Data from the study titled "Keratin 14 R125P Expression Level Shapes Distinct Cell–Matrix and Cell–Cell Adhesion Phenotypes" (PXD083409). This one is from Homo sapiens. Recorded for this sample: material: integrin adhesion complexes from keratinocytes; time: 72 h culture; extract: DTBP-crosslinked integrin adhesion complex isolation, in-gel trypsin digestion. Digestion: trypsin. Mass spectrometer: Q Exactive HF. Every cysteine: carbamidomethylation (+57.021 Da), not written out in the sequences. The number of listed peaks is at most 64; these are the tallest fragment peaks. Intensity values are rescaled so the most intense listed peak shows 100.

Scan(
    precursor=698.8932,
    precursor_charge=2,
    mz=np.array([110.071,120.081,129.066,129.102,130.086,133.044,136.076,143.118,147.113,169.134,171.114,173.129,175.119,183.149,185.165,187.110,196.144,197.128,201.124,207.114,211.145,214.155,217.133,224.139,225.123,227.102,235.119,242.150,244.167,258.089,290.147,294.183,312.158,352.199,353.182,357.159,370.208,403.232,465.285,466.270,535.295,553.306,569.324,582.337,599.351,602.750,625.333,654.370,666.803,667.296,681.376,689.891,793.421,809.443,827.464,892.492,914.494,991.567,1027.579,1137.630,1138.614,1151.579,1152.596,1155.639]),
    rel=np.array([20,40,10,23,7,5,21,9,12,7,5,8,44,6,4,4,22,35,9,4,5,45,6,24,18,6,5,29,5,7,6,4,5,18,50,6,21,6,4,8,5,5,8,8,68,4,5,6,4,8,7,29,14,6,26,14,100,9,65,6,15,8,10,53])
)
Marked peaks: y1 at 175.119; y2 at 290.147; y3 at 403.232; y5 at 599.351; y7 at 827.464; y8 at 914.494; y9 at 1027.579; y10 at 1155.639; b2 at 242.150; b3 at 370.208; y10-H2O at 1137.630; y10-NH3 at 1138.614; b2-H2O at 224.139; b2-NH3 at 225.123; b3-H2O at 352.199; b3-NH3 at 353.182; b4-H2O at 465.285; b4-NH3 at 466.270; a2 at 214.155; precursor-H2O^2 at 689.891; VP-CO internal at 169.134; LS-CO internal at 173.129; VP internal at 197.128; LS internal at 201.124
Best candidate: QLQLSEVPVLDR (99%)
Chemical formula: C61H105N17O20
Monoisotopic mass: 1395.7722 Da
Error: -0.2 ppm
Matched intensity: 66%
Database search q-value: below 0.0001
Species: Homo sapiens
Residues whose order the peaks leave open: Q1-L2, E6-V7, P8-V9